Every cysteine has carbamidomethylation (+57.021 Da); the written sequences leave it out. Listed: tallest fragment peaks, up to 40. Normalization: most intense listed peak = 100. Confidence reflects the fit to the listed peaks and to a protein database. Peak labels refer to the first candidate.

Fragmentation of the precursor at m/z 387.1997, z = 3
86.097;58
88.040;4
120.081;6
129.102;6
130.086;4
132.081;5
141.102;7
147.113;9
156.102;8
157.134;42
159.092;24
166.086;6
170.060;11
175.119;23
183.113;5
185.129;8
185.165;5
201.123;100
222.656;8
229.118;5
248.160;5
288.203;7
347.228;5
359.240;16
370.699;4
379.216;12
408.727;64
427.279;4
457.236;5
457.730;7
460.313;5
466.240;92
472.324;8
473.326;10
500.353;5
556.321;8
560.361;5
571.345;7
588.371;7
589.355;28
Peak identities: 175.119 = y1 +R | 222.656 = y3++ +IR | 408.727 = y6++ +GWE | 466.240 = y7++ +D | 229.118 = b2 +DI | 427.279 = y3-NH3 | 556.321 = y4-NH3 | 457.236 = y7-H2O++ | 457.730 = y7-NH3++ | 88.040 = a1 | 201.123 = a2 | 86.097 = immonium L/I | 159.092 = immonium W
Call: DIDGWEIRR (near certain, 98%)
Chemical formula: C50H78N16O16
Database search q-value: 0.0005
Taxon: Psylliodes chrysocephalus
Residues whose order the peaks leave open: D1-I2, G4-E6, I7-R8

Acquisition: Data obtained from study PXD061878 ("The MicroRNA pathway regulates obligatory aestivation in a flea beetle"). Sample organism: Psylliodes chrysocephalus. Recorded for this sample: material: whole body, adult females (pool of 4). Enzymatic digestion was performed using trypsin. The peptide ions were fragmented by HCD; the mass spectrometer was Q Exactive.